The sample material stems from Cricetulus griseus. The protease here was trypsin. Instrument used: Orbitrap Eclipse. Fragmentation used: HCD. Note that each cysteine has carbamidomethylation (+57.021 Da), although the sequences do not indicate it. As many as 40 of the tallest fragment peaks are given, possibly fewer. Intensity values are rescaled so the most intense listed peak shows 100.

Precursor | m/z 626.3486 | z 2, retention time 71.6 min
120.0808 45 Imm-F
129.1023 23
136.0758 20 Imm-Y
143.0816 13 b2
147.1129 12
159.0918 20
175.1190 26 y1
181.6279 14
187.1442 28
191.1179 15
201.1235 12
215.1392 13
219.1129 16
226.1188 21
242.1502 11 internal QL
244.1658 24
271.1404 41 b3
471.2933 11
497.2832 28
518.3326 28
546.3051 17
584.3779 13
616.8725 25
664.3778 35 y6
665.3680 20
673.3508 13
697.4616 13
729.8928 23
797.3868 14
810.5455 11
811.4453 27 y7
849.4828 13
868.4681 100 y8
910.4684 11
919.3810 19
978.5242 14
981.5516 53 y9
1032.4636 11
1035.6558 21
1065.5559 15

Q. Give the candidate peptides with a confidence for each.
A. {"AAQLGFGGIYVR": "very strong"}